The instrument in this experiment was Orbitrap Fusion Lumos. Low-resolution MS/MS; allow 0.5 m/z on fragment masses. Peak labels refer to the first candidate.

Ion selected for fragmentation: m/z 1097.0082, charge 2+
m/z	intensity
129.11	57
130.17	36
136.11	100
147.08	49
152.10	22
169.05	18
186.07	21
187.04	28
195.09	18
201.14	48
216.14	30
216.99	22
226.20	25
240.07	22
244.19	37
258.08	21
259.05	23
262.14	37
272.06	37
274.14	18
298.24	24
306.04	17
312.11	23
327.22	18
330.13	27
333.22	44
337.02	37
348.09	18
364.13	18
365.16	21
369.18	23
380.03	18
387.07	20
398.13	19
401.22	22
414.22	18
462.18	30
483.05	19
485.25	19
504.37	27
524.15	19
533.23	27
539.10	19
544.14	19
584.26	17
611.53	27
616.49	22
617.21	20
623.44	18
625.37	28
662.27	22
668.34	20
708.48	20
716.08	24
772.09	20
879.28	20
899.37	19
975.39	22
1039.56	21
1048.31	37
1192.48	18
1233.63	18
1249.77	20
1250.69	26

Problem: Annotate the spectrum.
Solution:
- y1 +K, 147.08
- y2 +D, 262.14
- y3 +A, 333.22
- y4 +E, 462.18
- y5 +A, 533.23
- y6 +E, 662.27
- y1-H2O, 129.11
- b3-H3PO4, 312.11
- b6-H3PO4, 668.34
- b11-H3PO4 2+, 625.37
- prec-H3PO4 2+, 1048.31

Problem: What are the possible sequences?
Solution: ELS[Phospho]AERPLNEQIAEAEADK [99%]

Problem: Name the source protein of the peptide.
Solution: Secretogranin-3 (Scg3, P47867), residues 38 to 56.